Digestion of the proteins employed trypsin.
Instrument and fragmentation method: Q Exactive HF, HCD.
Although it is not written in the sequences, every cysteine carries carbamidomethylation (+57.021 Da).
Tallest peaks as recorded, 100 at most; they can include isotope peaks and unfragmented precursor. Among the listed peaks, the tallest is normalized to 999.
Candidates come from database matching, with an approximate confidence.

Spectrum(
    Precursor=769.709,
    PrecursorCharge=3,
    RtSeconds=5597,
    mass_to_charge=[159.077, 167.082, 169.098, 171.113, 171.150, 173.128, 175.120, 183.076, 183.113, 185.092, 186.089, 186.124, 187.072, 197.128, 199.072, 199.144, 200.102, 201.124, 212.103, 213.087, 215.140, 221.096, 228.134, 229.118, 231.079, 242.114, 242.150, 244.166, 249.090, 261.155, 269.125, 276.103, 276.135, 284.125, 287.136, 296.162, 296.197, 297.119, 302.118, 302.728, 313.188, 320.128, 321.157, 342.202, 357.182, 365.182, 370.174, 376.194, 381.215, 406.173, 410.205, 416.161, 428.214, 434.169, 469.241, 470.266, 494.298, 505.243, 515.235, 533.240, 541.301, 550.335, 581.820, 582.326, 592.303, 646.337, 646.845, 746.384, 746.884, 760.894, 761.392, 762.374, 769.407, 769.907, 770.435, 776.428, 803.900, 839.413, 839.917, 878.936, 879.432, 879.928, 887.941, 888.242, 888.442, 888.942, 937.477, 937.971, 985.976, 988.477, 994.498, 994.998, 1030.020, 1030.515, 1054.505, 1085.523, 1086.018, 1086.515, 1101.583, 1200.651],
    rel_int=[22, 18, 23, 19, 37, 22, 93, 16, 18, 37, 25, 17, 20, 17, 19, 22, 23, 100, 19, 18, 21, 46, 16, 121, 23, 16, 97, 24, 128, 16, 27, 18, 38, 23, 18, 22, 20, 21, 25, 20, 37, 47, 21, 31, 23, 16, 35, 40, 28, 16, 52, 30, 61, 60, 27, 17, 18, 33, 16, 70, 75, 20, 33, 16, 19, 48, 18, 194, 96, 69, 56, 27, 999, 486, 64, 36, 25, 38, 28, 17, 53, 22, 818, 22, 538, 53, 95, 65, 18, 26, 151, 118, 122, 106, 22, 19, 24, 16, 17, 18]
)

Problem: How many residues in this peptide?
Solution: Residue count: 21.

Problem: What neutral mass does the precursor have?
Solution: Take the m/z, subtract 1.00728, multiply what remains by 3, and you get 2306.105 Da.

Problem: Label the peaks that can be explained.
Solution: 175.120: y1, 376.194: y3, 581.820: y10(2+), 646.337: y11(2+), 746.384: y13(2+), 803.900: y14(2+), 839.413: y15(2+), 887.941: y16(2+), 937.477: y17(2+), 994.498: y18(2+), 1030.020: y19(2+), 249.090: b2, 320.128: b3, 434.169: b4, 533.240: b5, 878.936: y16-H2O(2+), 879.432: y16-NH3(2+), 985.976: y18-NH3(2+), 185.092: b2-CH4SO, 231.079: b2-H2O, 302.118: b3-H2O, 370.174: b4-CH4SO, 416.161: b4-H2O, 469.241: b5-CH4SO, 515.235: b5-H2O, 221.096: a2, 505.243: a5, 159.077: int(AD-CO), 169.098: int(PA), 171.150: int(VV-CO), 186.089: int(AN), 187.072: int(AD), 197.128: int(VP), 199.144: int(VV), 201.124: int(VE-CO), 229.118: int(VE), 269.125: int(TAN-H2O), 284.125: int(PAD), 287.136: int(TAN), 582.326: y10(2+) M+1, 646.845: y11(2+) M+1, 746.884: y13(2+) M+1, 839.917: y15(2+) M+1, 879.928: y16-NH3(2+) M+1, 888.442: y16(2+) M+1, 888.942: y16(2+) M+2, 937.971: y17(2+) M+1, 994.998: y18(2+) M+1, 1030.515: y19(2+) M+1

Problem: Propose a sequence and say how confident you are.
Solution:
1) M[+15.9949]TANVPADAEEGRVFVVESNR: confident

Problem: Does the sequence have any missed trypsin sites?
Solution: Total missed: 1 (after R13).